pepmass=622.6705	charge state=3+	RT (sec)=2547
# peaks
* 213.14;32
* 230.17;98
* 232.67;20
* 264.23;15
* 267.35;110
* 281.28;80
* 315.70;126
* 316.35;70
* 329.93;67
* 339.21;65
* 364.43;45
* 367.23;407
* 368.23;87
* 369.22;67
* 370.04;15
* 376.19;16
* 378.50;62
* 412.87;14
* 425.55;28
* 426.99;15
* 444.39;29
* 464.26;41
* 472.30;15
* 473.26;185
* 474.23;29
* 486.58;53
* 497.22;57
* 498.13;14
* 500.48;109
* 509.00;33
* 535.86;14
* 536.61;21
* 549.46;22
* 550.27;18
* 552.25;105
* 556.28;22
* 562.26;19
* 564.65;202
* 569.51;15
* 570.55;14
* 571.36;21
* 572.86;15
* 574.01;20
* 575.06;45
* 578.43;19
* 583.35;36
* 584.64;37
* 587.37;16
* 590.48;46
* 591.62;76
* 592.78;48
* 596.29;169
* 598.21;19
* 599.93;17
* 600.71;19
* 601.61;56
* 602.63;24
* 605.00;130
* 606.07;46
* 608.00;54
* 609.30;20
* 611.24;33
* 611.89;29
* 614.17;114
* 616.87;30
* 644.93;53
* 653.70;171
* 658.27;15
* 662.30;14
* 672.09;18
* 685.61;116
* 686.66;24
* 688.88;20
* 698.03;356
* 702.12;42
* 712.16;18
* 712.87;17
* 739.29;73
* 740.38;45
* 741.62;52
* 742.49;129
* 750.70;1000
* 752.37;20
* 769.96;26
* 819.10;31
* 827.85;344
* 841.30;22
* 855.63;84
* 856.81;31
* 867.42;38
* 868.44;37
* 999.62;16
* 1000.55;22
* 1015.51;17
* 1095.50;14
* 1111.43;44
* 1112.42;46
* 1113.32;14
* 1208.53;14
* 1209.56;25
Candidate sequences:
* (tmt)-HPPPPPFQNQQRPP, 99%
Calculated monoisotopic mass: 1864.9899 Da
Bond coverage: 9 of 13
From protein: Proline-rich protein 4 (PRR4, Q16378)
Position in protein: 82-95
Organism: Homo sapiens
Fragment annotation: 213.14 [y2] | 497.22 [y4] | 739.29 [y6] | 867.42 [y7] | 1111.43 [y9] | 556.28 [y9++] | 605.00 [y10++] | 653.70 [y11++] | 750.70 [y13++] | 367.23 [b1] | 464.26 [b2] | 500.48 [b7++] | 564.65 [b8++] | 685.61 [b10++] | 827.85 [b12++] | 552.25 [b12+++] | 339.21 [a1] | 596.29 [y10-NH3++ or y10-H2O++] | 368.23 [b1 isotope] | 498.13 [y4 isotope] | 740.38 [y6 isotope]

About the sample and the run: Sample species: Homo sapiens. Proteins were subjected to digestion with trypsin. The spectra come from Orbitrap Fusion Lumos, and fragmentation was by CID. Fragment masses are of low resolution, good to about 0.5 m/z.